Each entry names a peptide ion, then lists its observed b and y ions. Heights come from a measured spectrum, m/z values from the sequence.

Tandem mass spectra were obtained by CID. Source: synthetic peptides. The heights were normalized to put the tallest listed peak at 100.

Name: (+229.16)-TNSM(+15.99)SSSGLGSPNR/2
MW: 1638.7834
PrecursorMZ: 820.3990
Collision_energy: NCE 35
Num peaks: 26
331.218 15 b1
386.215 22 y3
437.723 1 y9(2+)
445.261 17 b2
473.247 12 y4
481.239 2 y10(2+)
530.268 28 y5
532.293 14 b3
643.352 11 y6
655.294 2 y13(2+)
679.328 14 b4
700.374 24 y7
766.360 57 b5
787.406 100 y8
853.392 6 b6
874.438 15 y9
940.424 9 b7
961.470 24 y10
997.446 10 b8
1108.505 6 y11
1110.530 28 b9
1167.551 10 b10
1195.537 9 y12
1254.583 49 b11
1309.580 29 y13
1465.679 15 b13

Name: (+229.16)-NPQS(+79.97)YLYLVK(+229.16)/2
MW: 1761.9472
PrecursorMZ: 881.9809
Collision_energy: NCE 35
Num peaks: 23
344.213 94 b1
376.276 93 y1
432.791 2 y5(2+)
441.266 5 b2
475.344 46 y2
514.323 1 y6(2+)
569.324 27 b3
588.428 55 y3
597.822 3 y7(2+)
661.852 39 y8(2+)
710.378 48 y9(2+)
736.323 4 b4
751.492 70 y4
864.576 76 y5
899.386 3 b5
1012.470 28 b6
1027.639 100 y6
1175.534 27 b7
1194.637 13 y7
1288.618 23 b8
1322.696 51 y8
1387.686 54 b9
1419.749 75 y9

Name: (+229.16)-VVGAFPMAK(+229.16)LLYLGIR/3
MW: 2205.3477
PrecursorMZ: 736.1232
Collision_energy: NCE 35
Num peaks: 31
229.658 1 y4(2+)
311.190 3 y5(2+)
329.239 22 b1
345.224 3 y3
428.307 12 b2
458.309 4 y4
485.328 7 b3
556.366 15 b4
602.903 4 y8(2+)
621.372 9 y5
638.421 8 y9(2+)
680.415 25 b9(2+)
703.434 28 b5
752.468 35 y11(2+)
793.499 30 b11(2+)
826.002 17 y12(2+)
847.540 9 y7
861.521 12 y13(2+)
875.031 27 b12(2+)
890.031 55 y14(2+)
931.527 19 b7
939.565 100 y15(2+)
960.083 33 b14(2+)
1002.564 4 b8
1016.625 19 b15(2+)
1204.798 3 y8
1275.835 1 y9
1406.875 1 y10
1503.928 7 y11
1650.997 1 y12
1722.034 1 y13

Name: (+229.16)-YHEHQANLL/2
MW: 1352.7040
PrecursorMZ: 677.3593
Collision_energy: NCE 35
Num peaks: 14
393.234 2 b1
398.701 5 b4(2+)
462.730 21 b5(2+)
498.248 18 b6(2+)
530.292 4 b2
555.270 100 b7(2+)
558.325 2 y5
611.812 66 b8(2+)
659.335 10 b3
695.383 3 y6
796.394 14 b4
924.453 6 b5
961.485 1 y8
995.490 4 b6

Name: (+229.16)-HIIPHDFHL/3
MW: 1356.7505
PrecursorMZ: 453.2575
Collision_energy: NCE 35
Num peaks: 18
240.660 4 b2(2+)
269.161 2 y2
297.202 16 b3(2+)
334.661 6 y5(2+)
345.729 2 b4(2+)
367.229 15 b1
383.188 100 y6(2+)
414.258 3 b5(2+)
416.229 10 y3
439.730 4 y7(2+)
471.772 13 b6(2+)
480.313 42 b2
531.256 7 y4
545.306 5 b7(2+)
593.397 75 b3
613.835 30 b8(2+)
668.315 6 y5
765.368 43 y6

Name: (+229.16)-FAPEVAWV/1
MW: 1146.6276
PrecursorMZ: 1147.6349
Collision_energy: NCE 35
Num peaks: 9
377.239 10 b1
448.276 27 b2
545.328 1 b3
674.371 40 b4
700.366 9 y6
771.404 4 y7
773.440 57 b5
844.477 100 b6
1030.556 66 b7

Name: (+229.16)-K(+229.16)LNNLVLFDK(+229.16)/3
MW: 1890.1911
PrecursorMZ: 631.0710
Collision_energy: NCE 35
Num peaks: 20
294.218 1 b1(2+)
350.760 2 b2(2+)
376.276 33 y1
407.781 5 b3(2+)
464.803 26 b4(2+)
491.303 16 y2
521.345 67 b5(2+)
570.879 100 b6(2+)
587.428 1 b1
638.371 24 y3
700.955 12 b8(2+)
751.455 52 y4
758.469 30 b9(2+)
814.555 1 b3
850.524 18 y5
928.598 1 b4
963.608 3 y6
1041.682 2 b5
1077.651 1 y7
1140.750 3 b6

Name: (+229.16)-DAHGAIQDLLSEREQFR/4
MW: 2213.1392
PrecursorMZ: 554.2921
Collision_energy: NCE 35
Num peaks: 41
175.119 1 y1
277.150 36 b3(2+)
305.661 48 b4(2+)
341.180 70 b5(2+)
345.197 45 b1
368.198 8 y5(2+)
397.722 16 b6(2+)
416.234 26 b2
432.720 3 y6(2+)
450.246 3 y3
461.751 13 b7(2+)
474.244 3 y11(3+)
476.236 9 y7(2+)
511.939 11 y12(3+)
519.264 47 b8(2+)
532.778 17 y8(2+)
535.618 10 y13(3+)
545.960 5 b13(3+)
575.806 7 b9(2+)
579.289 3 y4
589.320 70 y9(2+)
600.311 6 y15(3+)
610.315 5 b4
623.990 77 y16(3+)
631.660 7 b15(3+)
632.348 5 b10(2+)
646.833 26 y10(2+)
675.864 4 b11(2+)
680.683 3 b16(3+)
681.352 12 b5
710.863 100 y11(2+)
735.390 1 y5
740.386 1 b12(2+)
767.405 61 y12(2+)
794.436 5 b6
802.923 25 y13(2+)
818.436 1 b13(2+)
831.434 81 y14(2+)
935.482 2 y16(2+)
946.987 1 b15(2+)
951.464 1 y7

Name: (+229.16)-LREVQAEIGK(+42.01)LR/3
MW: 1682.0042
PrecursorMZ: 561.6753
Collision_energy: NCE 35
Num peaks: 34
175.119 13 y1
229.658 16 y3(2+)
250.181 7 b2(2+)
258.169 1 y4(2+)
288.203 5 y2
314.703 20 b3(2+)
343.254 5 b1
364.237 10 b4(2+)
414.751 10 y7(2+)
428.266 33 b5(2+)
458.309 8 y3
463.785 19 b6(2+)
478.780 7 y8(2+)
499.355 3 b2
515.330 72 y4
528.314 100 y9(2+)
584.848 28 b8(2+)
592.835 2 y10(2+)
613.359 21 b9(2+)
628.398 61 b3
670.886 4 y11(2+)
698.411 89 b10(2+)
727.466 17 b4
754.954 50 b11(2+)
757.457 26 y6
828.494 31 y7
855.525 4 b5
926.562 2 b6
956.552 5 y8
1055.621 14 y9
1168.689 2 b8
1184.663 2 y10
1225.710 2 b9
1395.816 1 b10

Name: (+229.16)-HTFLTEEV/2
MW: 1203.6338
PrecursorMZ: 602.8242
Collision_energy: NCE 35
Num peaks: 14
247.129 2 y2
364.718 2 b4(2+)
367.229 1 b1
376.171 1 y3
415.242 4 b5(2+)
468.277 2 b2
477.219 3 y4
479.763 18 b6(2+)
544.285 100 b7(2+)
590.303 2 y5
615.345 4 b3
728.429 12 b4
829.477 8 b5
958.520 9 b6